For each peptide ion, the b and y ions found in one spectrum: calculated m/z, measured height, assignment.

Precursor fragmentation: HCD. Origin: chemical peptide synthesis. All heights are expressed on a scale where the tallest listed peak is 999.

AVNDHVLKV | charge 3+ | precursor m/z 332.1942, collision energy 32
118.086/854 <y1>; 171.113/363 <b2>; 246.181/999 <y2>; 298.200/268 <y5++>;
355.713/216 <y6++>; 359.265/444 <y3>; 412.735/419 <y7++>; 458.334/283 <y4>;
462.269/76 <y8++>; 595.393/260 <y5>; 710.420/149 <y6>; 824.462/337 <y7>

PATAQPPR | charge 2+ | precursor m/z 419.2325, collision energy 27
169.097/439 <b2>; 175.119/195 <y1>; 270.145/134 <b3>; 369.224/545 <y3>;
669.368/999 <y6>; 740.405/494 <y7>

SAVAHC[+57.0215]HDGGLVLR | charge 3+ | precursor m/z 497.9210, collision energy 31
159.076/428 <b2>; 175.119/111 <y1>; 258.145/140 <b3>; 288.203/80 <y2>;
382.169/115 <b7++>; 387.271/117 <y3>; 439.682/150 <b8++>; 466.241/321 <b5>;
513.761/274 <y9++>; 582.291/506 <y10++>; 614.398/362 <y6>; 617.809/999 <y11++>;
667.343/696 <y12++>; 702.862/113 <y13++>; 729.425/241 <y7>; 866.484/210 <y8>;
1026.515/221 <y9>

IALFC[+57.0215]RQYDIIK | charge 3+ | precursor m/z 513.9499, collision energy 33
147.113/578 <y1>; 185.128/526 <b2>; 187.144/76 <y3++>; 260.197/233 <y2>;
298.213/57 <b3>; 373.281/103 <y3>; 548.284/98 <y8++>; 605.312/62 <b5>;
621.819/299 <y9++>; 678.361/917 <y10++>; 697.368/138 <b11++>; 713.879/999 <y11++>;
1167.562/91 <b9>; 1280.646/71 <b10>

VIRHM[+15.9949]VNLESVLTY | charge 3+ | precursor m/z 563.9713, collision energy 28
182.081/947 <y1>; 213.160/18 <b2>; 253.664/4 <b4++>; 283.129/737 <y2>;
327.181/35 <b5++>; 369.261/15 <b3>; 376.715/35 <b6++>; 433.737/78 <b7++>;
490.279/110 <b8++>; 506.320/23 <b4>; 554.800/372 <b9++>; 582.313/5 <y5>;
598.316/999 <b10++>; 647.850/688 <b11++>; 653.355/19 <b5>; 704.392/419 <b12++>;
752.424/23 <b6>; 754.916/220 <b13++>; 866.466/16 <b7>; 979.551/13 <b8>;
1108.593/21 <b9>; 1195.625/21 <b10>; 1294.694/45 <b11>

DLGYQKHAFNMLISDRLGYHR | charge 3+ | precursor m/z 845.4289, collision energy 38
175.119/999 <y1>; 229.118/519 <b2>; 286.140/599 <b3>; 312.178/37 <y2>;
401.228/238 <y6++>; 449.203/73 <b4>; 502.257/54 <y8++>; 532.263/146 <y4>;
615.341/56 <y10++>; 645.347/191 <y5>; 680.861/54 <y11++>; 737.883/134 <y12++>;
801.448/151 <y6>; 811.417/352 <y13++>; 846.936/754 <y14++>; 915.465/906 <y15++>;
916.475/208 <y7>; 979.513/285 <y16++>; 1043.542/97 <y17++>; 1153.584/37 <y19++>

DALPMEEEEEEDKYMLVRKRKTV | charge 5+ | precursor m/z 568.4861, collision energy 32
118.086/550 <y1>; 187.071/999 <b2>; 211.147/218 <y5+++>; 219.134/145 <y2>;
300.155/781 <b3>; 347.229/57 <y3>; 397.208/870 <b4>; 443.801/83 <y7++>;
474.631/119 <y11+++>; 500.343/165 <y8++>; 512.973/208 <y12+++>; 528.249/130 <b5>;
555.987/140 <y13+++>; 565.863/337 <y9++>; 599.001/280 <y14+++>; 642.016/453 <y15+++>;
647.395/629 <y10++>; 685.030/414 <y16+++>; 711.442/371 <y11++>; 728.044/345 <y17+++>;
768.956/567 <y12++>; 771.058/348 <y18+++>; 814.738/281 <y19+++>; 833.477/533 <y13++>;
897.998/320 <y14++>; 962.520/293 <y15++>; 1027.041/189 <y16++>; 1091.562/83 <y17++>

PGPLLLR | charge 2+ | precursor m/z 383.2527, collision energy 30
155.081/213 <b2>; 175.119/148 <y1>; 288.203/68 <y2>; 306.216/457 <y5++>;
334.726/28 <y6++>; 365.218/21 <b4>; 401.287/234 <y3>; 478.302/19 <b5>;
514.371/194 <y4>; 611.424/470 <y5>; 668.445/999 <y6>